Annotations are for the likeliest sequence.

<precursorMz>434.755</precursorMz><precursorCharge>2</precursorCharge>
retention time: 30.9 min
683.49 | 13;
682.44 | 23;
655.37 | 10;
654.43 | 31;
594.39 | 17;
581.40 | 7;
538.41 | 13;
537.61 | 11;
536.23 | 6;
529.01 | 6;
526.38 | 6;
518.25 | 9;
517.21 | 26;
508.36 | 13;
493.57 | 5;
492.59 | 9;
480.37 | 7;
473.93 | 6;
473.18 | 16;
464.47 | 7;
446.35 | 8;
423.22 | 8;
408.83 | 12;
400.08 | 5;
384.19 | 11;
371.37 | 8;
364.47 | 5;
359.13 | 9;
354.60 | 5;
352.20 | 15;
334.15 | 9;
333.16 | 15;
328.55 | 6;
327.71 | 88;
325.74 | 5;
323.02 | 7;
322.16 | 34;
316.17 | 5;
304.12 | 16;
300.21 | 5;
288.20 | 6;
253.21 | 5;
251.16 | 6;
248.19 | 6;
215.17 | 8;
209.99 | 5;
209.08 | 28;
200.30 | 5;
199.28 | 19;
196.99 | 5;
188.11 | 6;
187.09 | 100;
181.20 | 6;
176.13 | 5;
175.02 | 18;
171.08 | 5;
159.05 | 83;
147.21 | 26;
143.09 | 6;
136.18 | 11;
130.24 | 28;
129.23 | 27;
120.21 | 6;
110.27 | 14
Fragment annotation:
y1 +K	147.21
y2 +W	333.16
y3 +L	446.35
y4 +A	517.21
y5 +H	654.43
y5^2	327.71
y6^2 +L	384.19
b2 +TL	215.17
b3 +H	352.20
b4 +A	423.22
b5 +L	536.23
y2-17	316.17
b2-18	196.99
a2	187.09
immonium H	110.27
immonium W	159.05
y5 iso1	655.37
Candidate: TLHALWK
Assignment confidence: confident, 99%
Mods: none | Explained intensity: 48% | Bonds covered: 6 of 6 | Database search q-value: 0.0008 | Protein match: Phosphoenolpyruvate carboxylase (ppc, A0A1S1P929) | Measured neutral mass: 867.495 Da

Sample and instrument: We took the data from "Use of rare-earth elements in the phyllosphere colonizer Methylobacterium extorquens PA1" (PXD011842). Sample from Methylorubrum extorquens PA1. Recorded for this sample: strain: PA1; material: bacterial cells. Cleaved with trypsin. Instrument: Orbitrap Fusion; fragmentation: HCD. MS2 resolution: low (0.5 m/z tolerance).